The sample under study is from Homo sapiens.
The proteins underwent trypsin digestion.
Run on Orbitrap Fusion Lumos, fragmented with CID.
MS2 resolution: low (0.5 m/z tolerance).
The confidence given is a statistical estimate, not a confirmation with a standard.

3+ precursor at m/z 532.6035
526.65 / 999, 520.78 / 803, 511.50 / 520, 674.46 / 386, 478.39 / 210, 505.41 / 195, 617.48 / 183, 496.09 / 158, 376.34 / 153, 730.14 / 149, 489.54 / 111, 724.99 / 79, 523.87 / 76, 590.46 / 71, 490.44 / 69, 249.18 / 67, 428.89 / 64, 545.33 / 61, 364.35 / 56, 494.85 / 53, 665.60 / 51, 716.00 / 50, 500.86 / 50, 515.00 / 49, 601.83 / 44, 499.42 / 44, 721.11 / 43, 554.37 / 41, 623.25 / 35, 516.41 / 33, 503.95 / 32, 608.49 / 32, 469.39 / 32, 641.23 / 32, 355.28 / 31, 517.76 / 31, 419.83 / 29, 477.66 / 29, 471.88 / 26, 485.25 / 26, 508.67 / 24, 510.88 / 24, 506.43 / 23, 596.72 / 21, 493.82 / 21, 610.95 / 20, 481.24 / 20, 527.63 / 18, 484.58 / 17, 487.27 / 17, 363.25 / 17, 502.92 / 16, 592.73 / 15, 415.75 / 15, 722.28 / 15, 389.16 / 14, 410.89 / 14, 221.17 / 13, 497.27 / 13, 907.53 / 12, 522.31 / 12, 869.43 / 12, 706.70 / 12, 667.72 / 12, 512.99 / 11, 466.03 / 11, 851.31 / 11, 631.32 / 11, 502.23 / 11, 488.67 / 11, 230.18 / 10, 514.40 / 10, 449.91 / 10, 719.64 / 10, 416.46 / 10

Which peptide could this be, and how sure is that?
M[Oxidation]TNYDVEHTIK[TMT6plex] [0.99]

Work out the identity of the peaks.
249.18 is b2, 364.35 is y4 2+, 376.34 is y1, 428.89 is y5 2+, 478.39 is y6 2+, 489.54 is y2, 503.95 is b8 2+, 526.65 is precursor-H2O 3+, 554.37 is b9 2+, 590.46 is y3, 610.95 is b10 2+, 617.48 is y8 2+, 623.25 is b5-H2O, 641.23 is b5, 674.46 is y9 2+, 724.99 is y10 2+

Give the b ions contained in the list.
b2, b5, b8, b9 and b10.